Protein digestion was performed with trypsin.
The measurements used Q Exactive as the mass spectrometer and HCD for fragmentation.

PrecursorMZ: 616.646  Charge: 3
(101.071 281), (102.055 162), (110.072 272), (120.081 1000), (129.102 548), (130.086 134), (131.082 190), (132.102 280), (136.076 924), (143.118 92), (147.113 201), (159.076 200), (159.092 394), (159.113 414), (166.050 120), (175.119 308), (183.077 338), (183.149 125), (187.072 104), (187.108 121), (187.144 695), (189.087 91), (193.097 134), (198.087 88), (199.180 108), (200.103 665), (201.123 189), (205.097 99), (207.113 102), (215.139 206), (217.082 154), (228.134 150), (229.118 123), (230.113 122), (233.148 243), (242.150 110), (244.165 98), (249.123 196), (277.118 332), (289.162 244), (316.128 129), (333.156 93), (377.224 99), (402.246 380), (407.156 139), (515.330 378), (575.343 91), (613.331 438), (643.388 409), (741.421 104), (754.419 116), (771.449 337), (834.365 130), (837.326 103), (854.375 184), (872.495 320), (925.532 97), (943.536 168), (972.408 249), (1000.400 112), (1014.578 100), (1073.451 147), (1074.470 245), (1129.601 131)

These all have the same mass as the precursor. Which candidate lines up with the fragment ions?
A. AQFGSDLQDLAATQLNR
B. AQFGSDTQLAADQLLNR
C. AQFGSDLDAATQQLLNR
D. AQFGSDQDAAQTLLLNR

Choose C, AQFGSDLDAATQQLLNR. Counting the matched b and y ions gives 5 for A, 6 for B, 12 for C and 5 for D.

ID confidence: 0.99
Assigned peaks: imm(F) 120.081 | b2 200.103 | y11-NH3²⁺ 613.331 | y5 643.388 | y3 402.246 | y4 515.330 | b2-NH3 183.077 | y6 771.449 | y7 872.495 | y1 175.119 | imm(Q) 101.071 | y2 289.162 | y8 943.536 | internal FGSD 407.156 | y10 1129.601 | b8 834.365 | y6-NH3 754.419 | y9 1014.578 | internal QFG 333.156